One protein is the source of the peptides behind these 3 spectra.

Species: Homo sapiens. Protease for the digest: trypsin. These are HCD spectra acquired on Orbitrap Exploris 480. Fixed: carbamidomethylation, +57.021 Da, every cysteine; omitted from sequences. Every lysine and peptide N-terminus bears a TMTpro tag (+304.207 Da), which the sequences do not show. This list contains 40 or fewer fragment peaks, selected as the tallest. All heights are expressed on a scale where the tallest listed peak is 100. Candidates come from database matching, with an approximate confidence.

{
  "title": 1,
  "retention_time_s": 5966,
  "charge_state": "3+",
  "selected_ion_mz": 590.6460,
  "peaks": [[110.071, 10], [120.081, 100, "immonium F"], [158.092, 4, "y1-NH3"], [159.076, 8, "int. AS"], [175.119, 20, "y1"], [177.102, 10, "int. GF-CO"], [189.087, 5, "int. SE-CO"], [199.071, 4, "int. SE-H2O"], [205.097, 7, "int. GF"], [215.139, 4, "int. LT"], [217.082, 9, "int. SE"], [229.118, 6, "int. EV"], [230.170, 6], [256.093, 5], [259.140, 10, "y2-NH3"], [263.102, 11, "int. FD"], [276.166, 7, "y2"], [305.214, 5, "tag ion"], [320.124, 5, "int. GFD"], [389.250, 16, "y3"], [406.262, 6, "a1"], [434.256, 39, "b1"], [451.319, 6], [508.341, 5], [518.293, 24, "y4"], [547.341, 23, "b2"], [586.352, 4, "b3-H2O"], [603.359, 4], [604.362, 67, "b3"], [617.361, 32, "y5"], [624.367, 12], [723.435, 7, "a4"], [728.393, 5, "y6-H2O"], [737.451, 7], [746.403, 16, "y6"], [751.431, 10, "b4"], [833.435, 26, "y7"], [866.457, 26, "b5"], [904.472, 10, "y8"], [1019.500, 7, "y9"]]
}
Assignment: ELGFDASEVELTR
P(correct): 0.99

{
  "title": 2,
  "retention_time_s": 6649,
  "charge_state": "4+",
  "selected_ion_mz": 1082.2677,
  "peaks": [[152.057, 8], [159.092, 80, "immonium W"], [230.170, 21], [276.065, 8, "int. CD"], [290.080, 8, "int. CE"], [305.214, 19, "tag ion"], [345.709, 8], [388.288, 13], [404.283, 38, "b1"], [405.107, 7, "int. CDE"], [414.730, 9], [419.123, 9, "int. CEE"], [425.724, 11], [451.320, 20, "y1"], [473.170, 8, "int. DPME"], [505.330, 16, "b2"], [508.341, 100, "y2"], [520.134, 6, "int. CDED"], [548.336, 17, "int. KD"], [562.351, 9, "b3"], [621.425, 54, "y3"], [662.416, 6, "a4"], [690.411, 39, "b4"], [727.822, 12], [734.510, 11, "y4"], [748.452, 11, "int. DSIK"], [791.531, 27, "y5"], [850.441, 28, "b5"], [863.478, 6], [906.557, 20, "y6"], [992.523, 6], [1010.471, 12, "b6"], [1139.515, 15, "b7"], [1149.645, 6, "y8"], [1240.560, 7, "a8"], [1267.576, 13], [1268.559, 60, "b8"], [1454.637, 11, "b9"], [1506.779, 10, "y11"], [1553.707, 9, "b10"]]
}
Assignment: VTGQCCEEWVCDEDSIKDPMEDQDGLLGK
P(correct): 0.99

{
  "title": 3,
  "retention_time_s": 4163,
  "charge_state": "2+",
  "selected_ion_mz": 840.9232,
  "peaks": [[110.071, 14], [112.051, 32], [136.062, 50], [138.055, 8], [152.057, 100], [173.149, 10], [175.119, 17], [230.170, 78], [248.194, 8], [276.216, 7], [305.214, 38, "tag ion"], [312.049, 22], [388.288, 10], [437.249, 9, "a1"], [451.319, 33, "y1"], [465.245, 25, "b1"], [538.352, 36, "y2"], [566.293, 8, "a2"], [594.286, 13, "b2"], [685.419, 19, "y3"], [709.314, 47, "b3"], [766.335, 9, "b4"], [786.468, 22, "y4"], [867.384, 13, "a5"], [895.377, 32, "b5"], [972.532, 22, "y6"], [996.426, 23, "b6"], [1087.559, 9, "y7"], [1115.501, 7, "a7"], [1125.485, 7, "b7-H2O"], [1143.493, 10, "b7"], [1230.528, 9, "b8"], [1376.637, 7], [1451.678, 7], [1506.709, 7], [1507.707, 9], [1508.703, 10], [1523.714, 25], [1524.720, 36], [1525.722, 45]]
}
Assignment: CEDGETFSK
P(correct): 0.99

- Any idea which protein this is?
  CCN family member 1 (CCN1, O00622).

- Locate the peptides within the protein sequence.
  VTGQCCEEWVCDEDSIKDPMEDQDGLLGK (153-181), ELGFDASEVELTR (182-194), CEDGETFSK (337-345).

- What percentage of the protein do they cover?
  Coverage: 51 of 381 residues, 13%.